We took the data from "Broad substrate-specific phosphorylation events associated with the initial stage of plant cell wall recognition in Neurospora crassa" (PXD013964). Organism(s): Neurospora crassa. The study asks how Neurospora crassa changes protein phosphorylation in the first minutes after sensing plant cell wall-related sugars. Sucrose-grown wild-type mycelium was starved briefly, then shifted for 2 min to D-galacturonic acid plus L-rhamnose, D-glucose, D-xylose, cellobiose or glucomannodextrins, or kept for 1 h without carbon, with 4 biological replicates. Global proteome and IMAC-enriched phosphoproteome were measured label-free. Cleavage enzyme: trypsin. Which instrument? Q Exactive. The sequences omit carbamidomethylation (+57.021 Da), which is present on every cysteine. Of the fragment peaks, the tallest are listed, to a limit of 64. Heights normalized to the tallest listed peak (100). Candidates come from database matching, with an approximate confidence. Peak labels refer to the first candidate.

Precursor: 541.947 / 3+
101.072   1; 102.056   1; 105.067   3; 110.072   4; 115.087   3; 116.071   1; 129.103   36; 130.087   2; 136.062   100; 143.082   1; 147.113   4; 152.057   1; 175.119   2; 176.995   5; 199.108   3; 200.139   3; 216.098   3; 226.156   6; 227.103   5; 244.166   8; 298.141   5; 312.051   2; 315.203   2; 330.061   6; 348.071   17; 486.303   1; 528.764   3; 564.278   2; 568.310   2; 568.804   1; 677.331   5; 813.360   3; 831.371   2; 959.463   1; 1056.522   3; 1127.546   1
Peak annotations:
147.113 → y_1 +K
244.166 → y_2 +P
315.203 → y_3 +A
831.371 → y_7
959.463 → y_8 +K
1056.522 → y_9 +P
528.764 → y_9(2+)
564.278 → y_10(2+) +A
677.331 → y_12(2+) +PE
143.082 → b_2 +AA
568.310 → b_6
129.103 → y_1-H2O
130.087 → y_1-NH3
226.156 → y_2-H2O
813.360 → y_7-H2O
115.087 → a_2
102.056 → E immonium
Proposed sequence: AAKPEAPKEEEEAPK
How sure: 99%
Calculated monoisotopic mass: 1622.8152 Da; Intensity explained: 34%; Backbone bonds with an ion: 9 of 14; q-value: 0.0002; Precursor neutral mass: 1622.819 Da